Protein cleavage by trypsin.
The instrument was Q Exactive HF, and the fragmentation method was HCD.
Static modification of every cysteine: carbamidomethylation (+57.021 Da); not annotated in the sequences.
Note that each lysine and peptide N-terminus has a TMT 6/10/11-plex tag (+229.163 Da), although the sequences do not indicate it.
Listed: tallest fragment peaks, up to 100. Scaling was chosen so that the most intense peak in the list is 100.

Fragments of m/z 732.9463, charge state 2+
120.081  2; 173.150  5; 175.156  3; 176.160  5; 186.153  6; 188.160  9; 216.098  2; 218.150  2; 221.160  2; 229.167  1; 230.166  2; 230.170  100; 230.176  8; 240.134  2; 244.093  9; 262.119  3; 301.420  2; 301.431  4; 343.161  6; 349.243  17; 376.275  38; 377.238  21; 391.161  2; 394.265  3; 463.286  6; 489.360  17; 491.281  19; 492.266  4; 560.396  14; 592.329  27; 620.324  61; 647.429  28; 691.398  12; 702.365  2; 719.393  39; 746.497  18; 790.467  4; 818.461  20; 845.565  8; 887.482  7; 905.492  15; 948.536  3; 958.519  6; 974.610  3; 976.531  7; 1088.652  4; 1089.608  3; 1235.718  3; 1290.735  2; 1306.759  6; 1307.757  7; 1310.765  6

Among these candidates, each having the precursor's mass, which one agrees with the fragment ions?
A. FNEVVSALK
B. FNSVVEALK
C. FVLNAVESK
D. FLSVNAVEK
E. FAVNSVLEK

Answer: A
Ion types: b and y; matched: 16 for A, 10 for B, 4 for C, 5 for D and 4 for E.

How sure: 0.99
Interpreted peaks:
  376.275 y1
  489.360 y2
  560.396 y3
  647.429 y4
  746.497 y5
  845.565 y6
  974.610 y7
  1088.652 y8
  377.238 b1
  491.281 b2
  620.324 b3
  719.393 b4
  818.461 b5
  905.492 b6
  976.531 b7
  1089.608 b8
  702.365 b4-NH3
  887.482 b6-H2O
  958.519 b7-H2O
  349.243 a1
  463.286 a2
  592.329 a3
  691.398 a4
  790.467 a5
  948.536 a7
  216.098 internal NE-CO
  244.093 internal NE
  343.161 internal NEV
  120.081 imm F
  230.170 tag ion